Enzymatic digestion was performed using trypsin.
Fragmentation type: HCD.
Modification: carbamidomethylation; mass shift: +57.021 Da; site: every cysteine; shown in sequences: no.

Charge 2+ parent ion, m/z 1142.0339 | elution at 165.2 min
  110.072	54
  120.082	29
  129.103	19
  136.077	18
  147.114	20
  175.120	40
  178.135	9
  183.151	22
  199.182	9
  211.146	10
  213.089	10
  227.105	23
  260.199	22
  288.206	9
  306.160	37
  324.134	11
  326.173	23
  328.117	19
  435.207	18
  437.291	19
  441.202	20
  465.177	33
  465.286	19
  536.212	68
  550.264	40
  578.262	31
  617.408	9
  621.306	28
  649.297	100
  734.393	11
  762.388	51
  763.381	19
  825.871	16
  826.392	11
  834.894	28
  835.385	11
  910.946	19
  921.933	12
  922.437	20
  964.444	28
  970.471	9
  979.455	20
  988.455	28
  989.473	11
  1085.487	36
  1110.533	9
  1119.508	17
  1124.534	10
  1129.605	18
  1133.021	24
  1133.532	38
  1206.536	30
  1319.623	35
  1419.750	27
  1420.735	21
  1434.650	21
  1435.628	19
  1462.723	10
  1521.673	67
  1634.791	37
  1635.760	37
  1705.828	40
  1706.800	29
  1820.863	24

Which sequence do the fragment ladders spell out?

The neutral mass is 2282.053 Da for the 2+ precursor at m/z 1142.0339.

y series from the C-terminal end, starting value H2O + H+ (19.018):
y1 175.120: +156.102 = R
y2 306.160: +131.040 = M
y3 435.207: +129.047 = E
y? 988.455: +553.248 = residues not identified by this step
y? 1119.508: +131.053 = M
y? 1206.536: +87.028 = S
y? 1319.623: +113.087 = L/I
y? 1434.650: +115.027 = D
y? 1521.673: +87.023 = S
Last y ion to whole peptide (MH+): 761.39 = residues not identified by this step

In the b series, reading runs from the N-terminus and begins at a proton (1.007):
b2 211.146: +210.139 = tentatively L/I + P, order unknown
b3 326.173: +115.027 = D
b4 441.202: +115.029 = D
b5 578.262: +137.060 = H
b6 649.297: +71.035 = A
b7 762.388: +113.091 = L/I
b9 964.444: +202.056 = tentatively D + S, order unknown

What the steps support is <gap 210.139>DDHALSDLSM<gap 553.248>EMR; they leave the rest open. Leu and Ile weigh the same, so both are written L.

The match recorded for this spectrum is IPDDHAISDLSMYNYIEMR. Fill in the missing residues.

Gap 210.139 -> IP (210.137)
Gap 553.248 -> YNYI (553.254)
The whole peptide comes to 2282.035 Da, against 2282.053 measured.

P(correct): 0.99
Annotation: b_6 = 649.297; internal PDDHA = 536.212; y_12 = 1521.673; immonium H = 110.072; b_7 = 762.388; a_5 = 550.264; y_14 = 1705.828; y_1 = 175.120; precursor-NH3²⁺ = 1133.532; y_2 = 306.160; y_13 = 1634.791; y_18²⁺ = 1085.487; y_10 = 1319.623; internal PDDH = 465.177; b_5 = 578.262; y_9 = 1206.536; b_9 = 964.444; a_6 = 621.306; y_7 = 988.455; precursor-H2O²⁺ = 1133.021; b_3 = 326.173; a_2 = 183.151; y_11 = 1434.650; b_4 = 441.202; y_15²⁺ isotope = 922.437; y_16²⁺ = 979.455; internal PDD = 328.117; y_3 = 435.207; immonium Y = 136.077; y_8 = 1119.508; y_15²⁺ = 921.933; a_7 = 734.393; b_17²⁺ = 989.473; internal DHA = 324.134; internal PD = 213.089; b_2 = 211.146; y_7-H2O = 970.471